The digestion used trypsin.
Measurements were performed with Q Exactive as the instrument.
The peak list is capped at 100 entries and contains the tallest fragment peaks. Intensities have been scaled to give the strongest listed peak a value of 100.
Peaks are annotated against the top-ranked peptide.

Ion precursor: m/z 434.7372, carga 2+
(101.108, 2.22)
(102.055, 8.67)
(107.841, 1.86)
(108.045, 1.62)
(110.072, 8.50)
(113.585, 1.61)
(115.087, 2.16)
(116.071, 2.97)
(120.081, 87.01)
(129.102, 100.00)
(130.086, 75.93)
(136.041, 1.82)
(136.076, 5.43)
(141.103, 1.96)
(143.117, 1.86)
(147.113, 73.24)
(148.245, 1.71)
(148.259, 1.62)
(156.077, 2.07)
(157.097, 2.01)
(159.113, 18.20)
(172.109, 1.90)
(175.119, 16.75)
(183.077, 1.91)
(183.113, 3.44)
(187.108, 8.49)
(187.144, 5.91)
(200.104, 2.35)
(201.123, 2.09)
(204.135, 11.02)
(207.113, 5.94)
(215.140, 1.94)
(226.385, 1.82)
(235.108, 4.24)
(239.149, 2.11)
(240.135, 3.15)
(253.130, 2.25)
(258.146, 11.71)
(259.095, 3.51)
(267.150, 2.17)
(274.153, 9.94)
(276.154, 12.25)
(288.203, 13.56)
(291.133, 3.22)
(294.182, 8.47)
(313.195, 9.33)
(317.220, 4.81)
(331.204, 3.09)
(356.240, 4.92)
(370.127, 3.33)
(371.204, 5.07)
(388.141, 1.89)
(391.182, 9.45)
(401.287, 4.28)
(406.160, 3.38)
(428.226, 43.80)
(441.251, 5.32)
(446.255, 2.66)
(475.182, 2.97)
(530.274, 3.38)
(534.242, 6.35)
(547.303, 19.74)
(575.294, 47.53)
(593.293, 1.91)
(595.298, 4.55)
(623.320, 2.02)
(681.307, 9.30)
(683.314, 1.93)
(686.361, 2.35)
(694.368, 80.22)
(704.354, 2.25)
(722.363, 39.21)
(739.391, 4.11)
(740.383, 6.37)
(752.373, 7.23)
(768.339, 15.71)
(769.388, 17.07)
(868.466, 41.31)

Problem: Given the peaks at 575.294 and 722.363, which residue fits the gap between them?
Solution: The separation is 147.069, consistent with phenylalanine (F) at residue mass 147.068.

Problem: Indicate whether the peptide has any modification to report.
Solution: Modifications to report: none.

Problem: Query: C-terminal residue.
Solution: Lysine, symbol K.

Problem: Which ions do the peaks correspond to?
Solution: 147.113 y1 +K, 294.182 y2 +F, 441.251 y3 +F, 157.097 b2 +VG, 313.195 b3 +R, 428.226 b4 +D, 575.294 b5 +F, 722.363 b6 +F, 130.086 y1-NH3, 694.368 y5-H2O, 752.373 y6-NH3, 704.354 b6-H2O, 129.102 a2, 547.303 a5, 868.466 parent, 101.108 K immonium, 120.081 F immonium

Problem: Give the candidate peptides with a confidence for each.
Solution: VGRDFFK (very strong, 99%)

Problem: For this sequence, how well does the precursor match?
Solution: Expected m/z 434.7374; deviation -0.5 ppm.

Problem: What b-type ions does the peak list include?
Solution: b2, b3, b4, b5 and b6.

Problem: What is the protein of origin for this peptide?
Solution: ATP synthase gamma chain (atpG, P37810), residues 121 to 127.

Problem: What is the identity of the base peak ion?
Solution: The peak at m/z 129.102 belongs to a2, i.e. the first 2 residues (VG), charge 1+, minus CO.